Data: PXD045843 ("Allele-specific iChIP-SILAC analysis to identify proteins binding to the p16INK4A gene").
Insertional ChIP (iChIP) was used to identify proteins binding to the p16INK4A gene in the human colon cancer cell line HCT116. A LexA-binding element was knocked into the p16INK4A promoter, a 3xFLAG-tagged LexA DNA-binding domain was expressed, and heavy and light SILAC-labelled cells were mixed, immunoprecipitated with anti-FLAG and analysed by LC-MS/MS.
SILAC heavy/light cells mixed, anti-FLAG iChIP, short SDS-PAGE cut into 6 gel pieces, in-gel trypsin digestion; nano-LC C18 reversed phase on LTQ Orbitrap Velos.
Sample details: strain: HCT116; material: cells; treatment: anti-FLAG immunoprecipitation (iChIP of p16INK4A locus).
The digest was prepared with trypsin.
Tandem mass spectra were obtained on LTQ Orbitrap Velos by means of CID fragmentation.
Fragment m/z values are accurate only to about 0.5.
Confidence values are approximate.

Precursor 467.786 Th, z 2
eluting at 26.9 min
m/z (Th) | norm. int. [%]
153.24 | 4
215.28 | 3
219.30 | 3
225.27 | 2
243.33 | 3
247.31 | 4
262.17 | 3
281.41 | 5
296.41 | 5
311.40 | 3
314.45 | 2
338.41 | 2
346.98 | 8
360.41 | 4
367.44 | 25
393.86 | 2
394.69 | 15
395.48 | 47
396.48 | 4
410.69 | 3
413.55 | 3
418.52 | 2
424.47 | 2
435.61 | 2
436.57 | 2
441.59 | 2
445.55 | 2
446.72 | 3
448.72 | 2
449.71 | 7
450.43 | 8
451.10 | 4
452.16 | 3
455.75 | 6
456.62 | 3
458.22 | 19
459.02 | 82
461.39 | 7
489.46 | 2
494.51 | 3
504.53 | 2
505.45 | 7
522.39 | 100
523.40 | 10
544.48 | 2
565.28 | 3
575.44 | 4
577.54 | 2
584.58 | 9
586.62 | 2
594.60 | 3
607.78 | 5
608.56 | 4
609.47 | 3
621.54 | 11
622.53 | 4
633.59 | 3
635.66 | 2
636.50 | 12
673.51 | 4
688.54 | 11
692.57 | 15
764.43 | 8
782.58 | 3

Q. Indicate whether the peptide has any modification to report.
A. Yes. Modification list: a heavy SILAC label on K8.

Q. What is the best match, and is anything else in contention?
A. ELAVQIQK[Label:13C(6)] [very high]

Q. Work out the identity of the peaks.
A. 153.24 is y1, 281.41 is y2, 522.39 is y4, 621.54 is y5, 692.57 is y6, 243.33 is b2, 782.58 is b7, 505.45 is y4-NH3, 225.27 is b2-H2O, 395.48 is b4-H2O, 636.50 is b6-H2O, 764.43 is b7-H2O, 215.28 is a2, 459.02 is p-H2O^2+, 396.48 is b4-H2O iso1, 622.53 is y5 iso1

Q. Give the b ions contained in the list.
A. b2 and b7.

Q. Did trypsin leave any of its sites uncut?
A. Count: 0.

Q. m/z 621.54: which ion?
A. Peak at m/z 621.54, assigned y5: the last 5 residues (VQIQK), charge 1+.